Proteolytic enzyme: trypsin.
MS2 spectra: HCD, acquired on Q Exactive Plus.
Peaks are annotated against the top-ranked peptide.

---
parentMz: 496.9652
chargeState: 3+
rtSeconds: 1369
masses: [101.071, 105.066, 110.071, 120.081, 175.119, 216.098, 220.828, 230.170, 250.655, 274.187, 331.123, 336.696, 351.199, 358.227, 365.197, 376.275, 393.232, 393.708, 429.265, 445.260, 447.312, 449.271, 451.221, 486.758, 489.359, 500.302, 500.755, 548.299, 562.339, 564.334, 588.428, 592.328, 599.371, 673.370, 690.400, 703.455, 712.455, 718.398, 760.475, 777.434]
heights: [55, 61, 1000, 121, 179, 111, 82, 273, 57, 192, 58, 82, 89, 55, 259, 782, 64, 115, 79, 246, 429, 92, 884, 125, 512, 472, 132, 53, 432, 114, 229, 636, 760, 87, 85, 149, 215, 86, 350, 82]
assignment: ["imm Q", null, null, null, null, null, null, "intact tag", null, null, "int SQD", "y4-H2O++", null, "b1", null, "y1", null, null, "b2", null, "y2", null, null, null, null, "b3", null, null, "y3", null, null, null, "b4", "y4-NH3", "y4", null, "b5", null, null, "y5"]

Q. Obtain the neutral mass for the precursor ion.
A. The expression (m/z − 1.00728) × 3 evaluates to 1487.874 Da.

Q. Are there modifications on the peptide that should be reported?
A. Yes. To be listed: a TMT 6/10/11-plex tag on the N-terminus and a TMT 6/10/11-plex tag on K10.

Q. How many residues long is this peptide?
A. The peptide is 10 residues long.

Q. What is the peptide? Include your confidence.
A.
1) [TMT6plex]-QAAVLSQDAK[TMT6plex]: 0.99

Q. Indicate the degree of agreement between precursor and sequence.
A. Error +1.6 ppm vs. calculated m/z 496.9644.

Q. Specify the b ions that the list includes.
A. b1, b2, b3, b4 and b5.